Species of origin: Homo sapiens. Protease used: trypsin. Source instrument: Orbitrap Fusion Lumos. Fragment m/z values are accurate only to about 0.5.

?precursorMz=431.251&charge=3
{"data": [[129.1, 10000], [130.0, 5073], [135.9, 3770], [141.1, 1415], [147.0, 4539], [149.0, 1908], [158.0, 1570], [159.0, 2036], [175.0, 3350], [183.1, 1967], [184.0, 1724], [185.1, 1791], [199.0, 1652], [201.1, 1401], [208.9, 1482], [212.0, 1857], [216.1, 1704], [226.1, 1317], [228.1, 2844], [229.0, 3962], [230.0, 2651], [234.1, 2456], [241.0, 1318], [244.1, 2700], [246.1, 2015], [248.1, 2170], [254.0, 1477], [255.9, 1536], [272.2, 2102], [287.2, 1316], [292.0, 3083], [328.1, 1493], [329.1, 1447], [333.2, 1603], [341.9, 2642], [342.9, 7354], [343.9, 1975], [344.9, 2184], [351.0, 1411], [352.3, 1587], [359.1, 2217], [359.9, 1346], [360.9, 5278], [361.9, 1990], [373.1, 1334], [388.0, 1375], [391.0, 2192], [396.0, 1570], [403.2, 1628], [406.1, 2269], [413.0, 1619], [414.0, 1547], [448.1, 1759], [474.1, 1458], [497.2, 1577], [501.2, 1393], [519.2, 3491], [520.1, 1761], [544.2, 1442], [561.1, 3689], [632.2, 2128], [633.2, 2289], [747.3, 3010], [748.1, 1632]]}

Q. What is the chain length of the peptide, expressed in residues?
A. Length: 11 residues.

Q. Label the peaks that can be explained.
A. y1 at 147.0 | y2 at 234.1 | y3 at 333.2 | y5 at 561.1 | b2 at 228.1 | b4 at 519.2 | y1-H2O at 129.1 | y2-H2O at 216.1 | b3-H2O at 373.1 | b4-H2O at 501.2 | immonium Y at 135.9

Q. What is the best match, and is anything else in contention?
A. VKYQVINNVSK
Confidence: near certain, 98%

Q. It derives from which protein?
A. Anoctamin-6 (ANO6, Q4KMQ2), residues 219 to 229.

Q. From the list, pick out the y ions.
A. y1, y2, y3 and y5.